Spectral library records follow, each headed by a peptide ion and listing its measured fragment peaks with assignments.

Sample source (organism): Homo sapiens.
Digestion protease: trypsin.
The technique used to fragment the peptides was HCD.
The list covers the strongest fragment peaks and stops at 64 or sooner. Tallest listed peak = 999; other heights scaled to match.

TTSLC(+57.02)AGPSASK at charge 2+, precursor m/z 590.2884
110.072 105
123.010 78
129.103 163 y1-H2O
130.087 394 y1-NH3
133.044 133 Imm-C(cam)
147.113 135 y1
157.097 239
159.113 102
173.128 326 internal SL-CO
175.072 132
175.108 504 a2
175.116 92
176.020 93
178.053 174
182.093 85
185.092 326 b2-H2O
188.540 75
201.123 104 internal SL
203.103 455 b2
204.559 183
204.570 168
210.025 160
214.082 86
234.145 242 y2
242.150 115
254.113 177
256.129 342 internal PSA
260.040 102
261.026 116
272.124 360 b3-H2O
278.051 151
284.162 75
290.136 110 b3
302.206 172
305.181 75 y3
329.146 84
349.172 126
357.213 112
380.177 123 y8-H2O^2+
383.009 82
385.209 119 b4-H2O
389.182 160 y8^2+
422.755 121
422.790 96
471.075 117
489.269 165 y5
489.741 106
513.315 354
532.982 153
546.287 525 y6
546.767 88
559.270 122
561.217 97
617.326 478 y7
657.297 108
726.320 81
777.357 999 y8
790.335 94
860.429 106
890.438 284 y9
904.370 115
977.475 974 y10
997.485 102
1037.227 75
Match confidence: 99%

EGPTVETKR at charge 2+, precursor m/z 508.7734
102.055 49 a1
110.072 84
119.171 25
127.087 22
129.102 150
130.087 33
141.066 52
147.113 71
149.982 26
159.076 28 a2
169.061 65 b2-H2O
171.113 119 internal PT-CO
175.119 185 y1
178.054 68
181.097 58 internal PT-H2O
187.072 31 b2
195.088 89
199.108 73 internal PT
199.180 32
203.907 59
203.918 121
210.026 101
266.113 58 b3-H2O
302.206 57
323.135 40
339.167 67
343.169 25
349.151 332
367.161 237 b4-H2O
367.457 31
380.680 26
389.183 27
389.827 27
402.246 29
404.262 215 y3
406.734 45 y7-H2O^2+
415.740 595 y7^2+
420.225 92
423.223 103
435.245 42 y8-H2O^2+
438.235 43
444.251 282 y8^2+
448.219 114
466.230 76 b5-H2O
490.761 205
498.269 30
499.274 43
499.727 57
499.767 999 p-H2O^2+
515.294 46 y4-H2O
533.304 771 y4
632.373 450 y5
642.908 30
711.218 30
733.421 282 y6
743.403 62
774.414 33
830.471 85 y7
957.636 29
Match confidence: 99%

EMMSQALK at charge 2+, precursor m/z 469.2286
101.072 84 Imm-Q
102.056 66 a1
104.053 649 Imm-M
110.072 169
115.022 61
120.081 206
126.092 58
129.103 178 y1-H2O
130.086 222 y1-NH3
136.076 62
147.113 389 y1
157.097 62
160.043 125
167.082 661
175.119 74
176.020 61
178.053 268
184.120 62
185.092 305
191.085 56
198.087 45 internal SQ-H2O
205.101 104
209.093 45
210.026 61
215.085 175
216.098 103 internal SQ
233.096 394 a2
235.093 44
237.087 108
243.080 93 b2-H2O
246.127 46
257.030 44
257.125 54
260.197 240 y2
261.090 74 b2
267.109 72
267.960 65
287.135 213 internal SQA
302.204 108
303.647 46
331.235 255 y3
367.270 119
374.121 142 b3-H2O
400.220 94 internal SQAL
405.226 653
409.293 559
418.177 140 internal MSQA
425.048 43
428.288 57
436.882 78
442.266 100 y4-NH3
459.293 94 y4
460.758 80
461.152 59 b4-H2O
486.880 52
509.234 100
531.258 43
546.326 999 y5
659.355 68 y6-H2O
660.243 44 b6-H2O
677.368 668 y6
747.369 66
799.458 44
808.406 43 y7
Match confidence: 99%

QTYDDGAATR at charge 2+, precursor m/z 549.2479
101.072 89 a1
110.072 258
129.067 45 internal GA
129.103 106
130.087 37
136.076 803 Imm-Y
140.071 102
147.113 94
157.098 47
164.437 32
175.119 215 y1
178.054 76
184.108 150
185.092 206
194.093 38
202.119 100 a2
204.823 48
204.835 82
212.103 250 b2-H2O
213.087 66 b2-NH3
230.114 111 b2
237.124 52
248.162 73
252.109 134
259.141 48 y2-NH3
272.173 99
276.168 78 y2
279.098 108 internal YD
302.217 33
330.145 68
347.204 174 y3
357.962 31
358.140 97
376.149 43 b3-NH3
389.728 31
394.124 74 internal YDD
416.682 34
418.242 85 y4
422.500 33
445.173 66
475.264 710 y5
490.196 84 b4-H2O
504.746 49
523.263 35
531.238 174
532.280 36
540.242 999 p-H2O^2+
540.791 65
541.286 33
576.337 53
590.290 538 y6
605.222 96 b5-H2O
663.225 47 b6-NH3
681.806 39
682.311 53
687.307 100 y7-H2O
705.317 653 y7
738.356 63
746.441 62
847.486 112
850.368 37 y8-H2O
868.383 591 y8
961.532 139
969.429 123 y9
Match confidence: 99%